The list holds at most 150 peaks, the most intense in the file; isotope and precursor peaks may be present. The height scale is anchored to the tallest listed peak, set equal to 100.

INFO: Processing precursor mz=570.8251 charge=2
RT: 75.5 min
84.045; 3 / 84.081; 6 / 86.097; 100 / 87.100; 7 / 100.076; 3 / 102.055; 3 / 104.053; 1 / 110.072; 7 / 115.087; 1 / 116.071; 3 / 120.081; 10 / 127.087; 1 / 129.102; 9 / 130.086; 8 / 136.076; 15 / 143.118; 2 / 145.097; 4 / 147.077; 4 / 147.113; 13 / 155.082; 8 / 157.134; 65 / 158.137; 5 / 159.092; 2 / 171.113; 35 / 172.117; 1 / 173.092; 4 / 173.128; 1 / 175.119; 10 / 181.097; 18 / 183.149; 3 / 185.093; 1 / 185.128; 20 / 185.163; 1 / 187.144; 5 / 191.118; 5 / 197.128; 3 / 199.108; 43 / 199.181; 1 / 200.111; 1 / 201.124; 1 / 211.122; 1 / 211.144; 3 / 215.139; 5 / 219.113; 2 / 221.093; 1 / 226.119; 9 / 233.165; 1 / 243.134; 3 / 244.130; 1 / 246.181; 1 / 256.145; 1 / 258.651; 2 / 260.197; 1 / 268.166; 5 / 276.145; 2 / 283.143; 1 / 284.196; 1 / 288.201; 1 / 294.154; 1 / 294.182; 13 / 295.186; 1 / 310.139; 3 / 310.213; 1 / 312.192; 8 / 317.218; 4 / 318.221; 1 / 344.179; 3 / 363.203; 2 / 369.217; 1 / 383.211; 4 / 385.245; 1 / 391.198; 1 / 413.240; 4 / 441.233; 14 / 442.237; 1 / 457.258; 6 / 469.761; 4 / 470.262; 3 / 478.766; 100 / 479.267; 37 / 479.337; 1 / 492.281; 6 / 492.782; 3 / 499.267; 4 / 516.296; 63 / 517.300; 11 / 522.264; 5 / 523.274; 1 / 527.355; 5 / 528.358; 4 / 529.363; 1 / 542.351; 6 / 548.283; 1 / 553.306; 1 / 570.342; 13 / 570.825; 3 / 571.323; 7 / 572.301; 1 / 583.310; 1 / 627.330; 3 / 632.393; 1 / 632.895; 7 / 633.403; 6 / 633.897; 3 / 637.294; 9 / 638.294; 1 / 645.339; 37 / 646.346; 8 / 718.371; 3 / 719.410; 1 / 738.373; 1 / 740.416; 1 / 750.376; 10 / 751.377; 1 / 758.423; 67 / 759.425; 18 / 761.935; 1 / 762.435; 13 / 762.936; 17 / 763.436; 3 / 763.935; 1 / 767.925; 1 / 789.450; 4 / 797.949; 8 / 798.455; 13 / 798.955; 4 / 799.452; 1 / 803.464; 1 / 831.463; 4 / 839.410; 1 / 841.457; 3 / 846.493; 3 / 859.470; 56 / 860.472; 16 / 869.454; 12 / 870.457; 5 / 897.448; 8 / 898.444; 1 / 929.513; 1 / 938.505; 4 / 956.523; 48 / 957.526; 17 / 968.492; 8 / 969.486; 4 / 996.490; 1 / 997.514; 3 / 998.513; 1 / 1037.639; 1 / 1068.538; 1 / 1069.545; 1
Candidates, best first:
1) AIPTIEPMLR | 0.99
Molecular formula: C51H89N13O14S; Matched intensity: 69%; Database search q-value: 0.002; Precursor neutral mass: 1139.636 Da; Residues whose order the peaks leave open: A1-I2, P7-M8
Matched peaks:
mz,ion
175.119,y1
288.201,y2
516.296,y4
645.339,y5
758.423,y6
859.470,y7
956.523,y8
478.766,y8++
185.128,b2
499.267,y4-NH3
627.330,y5-H2O
740.416,y6-H2O
841.457,y7-H2O
938.505,y8-H2O
469.761,y8-H2O++
157.134,a2
570.825,precursor++
171.113,internal PT-CO
181.097,internal PT-H2O
183.149,internal IP-CO
187.144,internal TI-CO
197.128,internal TI-H2O
199.108,internal PT
211.144,internal IP
215.139,internal TI
243.134,internal IE
294.182,internal IPT-H2O
312.192,internal IPT
344.179,internal TIE
441.233,internal PTIE
84.045,immonium E-H2O
86.097,immonium L/I
102.055,immonium E
104.053,immonium M
87.100,immonium L/I iso1
158.137,a2 iso1
172.117,internal PT-CO iso1
200.111,internal PT iso1
295.186,internal IPT-H2O iso1
442.237,internal PTIE iso1
470.262,y8-H2O++ iso1
479.267,y8++ iso1
517.300,y4 iso1
646.346,y5 iso1
759.425,y6 iso1
860.472,y7 iso1
957.526,y8 iso1

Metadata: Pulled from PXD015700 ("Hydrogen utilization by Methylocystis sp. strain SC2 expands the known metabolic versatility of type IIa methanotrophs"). The origin of the sample is Methylocystis hydrogenophila. Recorded for this sample: strain: SC2; material: cells. The protein sample was treated with trypsin for digestion. Data were collected on Q Exactive.